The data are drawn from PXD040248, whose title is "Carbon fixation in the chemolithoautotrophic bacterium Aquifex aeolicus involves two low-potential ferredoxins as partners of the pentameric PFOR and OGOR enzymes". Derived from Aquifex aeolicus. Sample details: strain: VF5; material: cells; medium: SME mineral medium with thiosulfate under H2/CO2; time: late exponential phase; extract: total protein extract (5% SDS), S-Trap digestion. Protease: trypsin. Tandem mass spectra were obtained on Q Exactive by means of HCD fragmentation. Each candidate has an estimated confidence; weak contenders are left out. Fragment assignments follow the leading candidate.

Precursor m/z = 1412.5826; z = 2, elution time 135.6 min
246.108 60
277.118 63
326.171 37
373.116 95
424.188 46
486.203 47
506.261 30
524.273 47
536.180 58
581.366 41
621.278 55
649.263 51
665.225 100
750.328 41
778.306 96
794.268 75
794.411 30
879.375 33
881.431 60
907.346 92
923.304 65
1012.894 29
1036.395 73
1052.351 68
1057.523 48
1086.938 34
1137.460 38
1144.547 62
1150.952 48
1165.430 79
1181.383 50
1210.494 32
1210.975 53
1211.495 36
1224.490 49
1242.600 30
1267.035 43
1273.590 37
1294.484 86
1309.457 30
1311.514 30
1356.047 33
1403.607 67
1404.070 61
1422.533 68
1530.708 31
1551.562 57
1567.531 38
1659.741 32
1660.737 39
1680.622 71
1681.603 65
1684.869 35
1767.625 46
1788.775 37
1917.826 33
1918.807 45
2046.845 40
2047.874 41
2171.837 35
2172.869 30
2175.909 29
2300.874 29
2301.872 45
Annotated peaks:
524.27	y5
1057.52	y9
1144.55	y10
1273.59	y11
1530.71	y13
1659.74	y14
1788.78	y15
1917.83	y16
2046.85	y17
2175.91	y18
1356.05	y22^2+
326.17	b3
486.20	b4
649.26	b5
778.31	b6
907.35	b7
1036.40	b8
1165.43	b9
1294.48	b10
1422.53	b11
1551.56	b12
1680.62	b13
1767.63	b14
1012.89	b16^2+
2171.84	b17
2300.87	b18
1150.95	b18^2+
1224.49	b19^2+
246.11	y3-H2O
506.26	y5-H2O
1403.61	precursor-H2O^2+
1404.07	precursor-NH3^2+
277.12	EF internal
373.12	PDC[Carbamidomethyl] internal
424.19	FEF internal
536.18	PDC[Carbamidomethyl]Y internal
665.23	PDC[Carbamidomethyl]YE internal
794.27	PDC[Carbamidomethyl]YEE internal
1660.74	y14 isotope
2301.87	b18 isotope
Likeliest peptide: IPDC[Carbamidomethyl]YEEEEEQEESKEFEFLSGT - 99%
Modified residues: carbamidomethylation on C4
Theoretical neutral mass: 2823.1593 Da
Share of listed intensity explained: 68%
Bond coverage: 17 of 22
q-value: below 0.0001
Source protein: Iron-sulfur cluster assembly scaffold protein IscU (iscU, O67045)
Protein positions: 135-157
Neutral mass: 2823.151 Da